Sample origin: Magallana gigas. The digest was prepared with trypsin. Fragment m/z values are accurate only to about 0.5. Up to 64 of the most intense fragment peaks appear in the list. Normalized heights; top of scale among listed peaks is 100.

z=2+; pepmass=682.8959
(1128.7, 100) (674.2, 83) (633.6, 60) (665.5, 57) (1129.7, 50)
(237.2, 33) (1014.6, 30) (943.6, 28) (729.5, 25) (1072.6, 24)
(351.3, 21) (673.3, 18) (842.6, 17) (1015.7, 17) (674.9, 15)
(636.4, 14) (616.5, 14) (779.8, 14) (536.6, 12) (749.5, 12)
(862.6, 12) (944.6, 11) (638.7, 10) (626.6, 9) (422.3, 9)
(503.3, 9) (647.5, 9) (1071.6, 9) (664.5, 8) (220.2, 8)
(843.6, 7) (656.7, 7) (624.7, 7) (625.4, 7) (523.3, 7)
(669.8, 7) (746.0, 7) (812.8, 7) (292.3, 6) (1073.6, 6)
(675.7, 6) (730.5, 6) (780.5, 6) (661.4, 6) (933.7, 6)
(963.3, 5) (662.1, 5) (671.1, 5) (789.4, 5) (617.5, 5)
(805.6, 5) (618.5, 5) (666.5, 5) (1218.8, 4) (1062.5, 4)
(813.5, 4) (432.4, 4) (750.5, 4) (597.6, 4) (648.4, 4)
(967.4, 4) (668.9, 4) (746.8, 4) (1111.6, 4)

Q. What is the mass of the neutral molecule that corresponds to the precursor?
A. Applying (m/z − 1.00728) × 2 yields 1363.777 Da.

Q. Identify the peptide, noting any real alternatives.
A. VHNATLILAEGVK
P(correct): 99%

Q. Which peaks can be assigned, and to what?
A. 220.2 b2-17, 237.2 b2, 351.3 b3, 422.3 b4, 432.4 y4, 503.3 y5, 523.3 b5, 616.5 y6, 617.5 y6 isotope, 633.6 y12^2+, 636.4 b6, 674.2 p-18^2+, 729.5 y7, 730.5 y7 isotope, 749.5 b7, 750.5 b7 isotope, 842.6 y8, 843.6 y8 isotope, 862.6 b8, 933.7 b9, 943.6 y9, 944.6 y9 isotope, 1014.6 y10, 1015.7 y10 isotope, 1111.6 y11-17, 1128.7 y11, 1129.7 y11 isotope, 1218.8 b12